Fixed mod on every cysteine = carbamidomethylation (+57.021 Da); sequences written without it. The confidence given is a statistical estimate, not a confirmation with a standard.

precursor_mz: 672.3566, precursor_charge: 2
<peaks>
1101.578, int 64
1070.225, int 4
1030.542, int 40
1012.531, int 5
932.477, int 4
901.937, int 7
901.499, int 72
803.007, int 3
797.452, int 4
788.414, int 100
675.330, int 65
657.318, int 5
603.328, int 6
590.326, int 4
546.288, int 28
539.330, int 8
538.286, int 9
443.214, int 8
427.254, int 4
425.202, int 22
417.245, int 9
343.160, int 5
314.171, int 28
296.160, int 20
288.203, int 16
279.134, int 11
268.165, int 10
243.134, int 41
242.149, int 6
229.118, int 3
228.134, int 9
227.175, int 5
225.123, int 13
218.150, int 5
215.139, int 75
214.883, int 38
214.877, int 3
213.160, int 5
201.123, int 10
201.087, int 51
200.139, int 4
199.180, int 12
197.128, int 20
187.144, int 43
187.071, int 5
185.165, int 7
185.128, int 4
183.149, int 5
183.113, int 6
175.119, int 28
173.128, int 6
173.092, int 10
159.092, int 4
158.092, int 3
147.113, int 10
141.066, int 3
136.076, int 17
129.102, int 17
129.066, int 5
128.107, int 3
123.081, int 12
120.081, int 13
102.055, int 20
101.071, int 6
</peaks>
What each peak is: y1 +R (175.119) | y2 +L (288.203) | y3 +E (417.245) | y4 +E (546.288) | y5 +E (675.330) | y6 +L (788.414) | y7 +L (901.499) | y8 +E (1030.542) | y9 +A (1101.578) | b2 +EL (243.134) | b3 +A (314.171) | b4 +E (443.214) | y1-NH3 (158.092) | y5-H2O (657.318) | y8-H2O (1012.531) | b2-H2O (225.123) | b3-H2O (296.160) | b4-H2O (425.202) | b5-H2O (538.286) | a1 (102.055) | a2 (215.139) | int(AE-CO) (173.092) | int(LA) (185.128) | int(LL-CO) (199.180) | int(AE) (201.087) | int(LL) (227.175) | int(LAEL) (427.254)
Interpretation: ELAELLEEELR (99%)
Modifications: none
Chemical formula: C58H98N14O22
Precursor mass error: +0.5 ppm
Share of listed intensity explained: 69%
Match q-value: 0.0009
Stretches of unproven order: E1-L2

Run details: The sample under study is from Nicotiana benthamiana. Experimental condition: material: leaf; extract: streptavidin-enriched biotinylated proteins; treatment: biotin labelling; method: Q Exactive HF, top7; pooled peak list. The proteins had been digested by trypsin. Where isotope peaks gave a fragment's charge, it was converted to its singly charged m/z.